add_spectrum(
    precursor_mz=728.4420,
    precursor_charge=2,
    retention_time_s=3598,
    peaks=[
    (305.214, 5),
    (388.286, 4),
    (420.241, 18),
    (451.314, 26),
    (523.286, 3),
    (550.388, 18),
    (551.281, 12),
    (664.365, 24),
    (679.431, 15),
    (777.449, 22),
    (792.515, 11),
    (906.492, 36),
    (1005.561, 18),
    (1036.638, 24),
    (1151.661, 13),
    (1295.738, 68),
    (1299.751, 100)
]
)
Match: (tmtpro)-DMLLEVK(tmtpro) (prob. 99%)
Modified residues: a TMTpro tag on the N-terminus and a TMTpro tag on K7
Theoretical neutral mass: 1454.8664 Da
Bonds covered: 6 of 6
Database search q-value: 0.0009
From protein: Hexokinase-1 (HK1, P19367)
Protein positions: 482-488
Stretches of unproven order: none
Fragment assignments: 906.492 -> b5 | 664.365 -> b3 | 1036.638 -> y6 | 777.449 -> b4 | 420.241 -> b1 | 1005.561 -> b6 | 550.388 -> y2 | 679.431 -> y3 | 551.281 -> b2 | 792.515 -> y4 | 305.214 -> cleaved tag | 523.286 -> a2

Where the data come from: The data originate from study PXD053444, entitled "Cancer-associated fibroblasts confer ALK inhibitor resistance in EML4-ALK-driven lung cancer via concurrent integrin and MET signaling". The material is from Homo sapiens. Sample details: run type: fraction series; extract: whole proteome (no phospho-enrichment); tmt channels: vehicle (DMSO) or ALK inhibitor (AL1), monoculture or coculture with fibroblasts, 4 replicates each; fraction: 15. Proteolysis: trypsin. MS instrument: Q Exactive.